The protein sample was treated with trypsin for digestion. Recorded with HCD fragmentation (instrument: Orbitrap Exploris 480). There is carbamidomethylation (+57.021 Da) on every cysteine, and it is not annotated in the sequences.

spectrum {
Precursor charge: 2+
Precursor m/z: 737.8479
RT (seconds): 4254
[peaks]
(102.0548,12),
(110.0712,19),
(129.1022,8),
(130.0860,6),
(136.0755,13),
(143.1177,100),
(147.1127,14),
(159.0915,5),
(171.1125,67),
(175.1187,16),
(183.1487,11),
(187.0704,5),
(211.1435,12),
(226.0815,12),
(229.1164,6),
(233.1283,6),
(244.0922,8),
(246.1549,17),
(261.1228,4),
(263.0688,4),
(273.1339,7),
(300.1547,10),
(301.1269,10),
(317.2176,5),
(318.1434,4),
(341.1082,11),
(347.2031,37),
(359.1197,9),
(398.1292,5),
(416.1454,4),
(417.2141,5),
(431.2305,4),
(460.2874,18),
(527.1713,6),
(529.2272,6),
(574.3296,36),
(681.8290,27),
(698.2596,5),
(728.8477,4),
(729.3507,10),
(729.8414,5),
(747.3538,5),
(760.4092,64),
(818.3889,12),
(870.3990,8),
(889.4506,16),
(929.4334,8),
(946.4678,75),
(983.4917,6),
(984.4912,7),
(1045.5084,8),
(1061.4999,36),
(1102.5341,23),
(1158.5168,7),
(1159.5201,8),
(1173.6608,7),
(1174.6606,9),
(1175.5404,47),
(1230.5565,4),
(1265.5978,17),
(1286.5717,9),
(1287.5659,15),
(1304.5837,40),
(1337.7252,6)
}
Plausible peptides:
- AVENDGEWNLTAR | 0.99
Modified residues: none; Share of listed intensity explained: 70%; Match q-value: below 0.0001; Neutral mass: 1473.681 Da; Residues the ladder does not order: A1-V2
Peak assignments:
mz,ion
102.0548,imm(E)
143.1177,a2
159.0915,imm(W)
171.1125,b2
175.1187,y1
187.0704,GE internal
226.0815,EN-H2O internal
229.1164,VE internal
244.0922,EN internal
246.1549,y2
273.1339,WN-CO internal
300.1547,b3
301.1269,WN internal
341.1082,END-H2O internal
347.2031,y3
359.1197,END internal
460.2874,y4
529.2272,b5
574.3296,y5
698.2596,b7-NH3
728.8477,precursor-H2O++
760.4092,y6
889.4506,y7
946.4678,y8
1061.4999,y9
1158.5168,y10-NH3
1175.5404,y10
1286.5717,y11-H2O
1287.5659,y11-NH3
1304.5837,y11
Apparently also in the isolation window: LPYGVQADEADAVK (2+), giving y1 147.1127, b2 211.1435, y3 317.2176, b4 431.2305, y7 747.3538, y8 818.3889, y10 1045.5084, y11 1102.5341, b11 1159.5201, b12 1230.5565, y12 1265.5978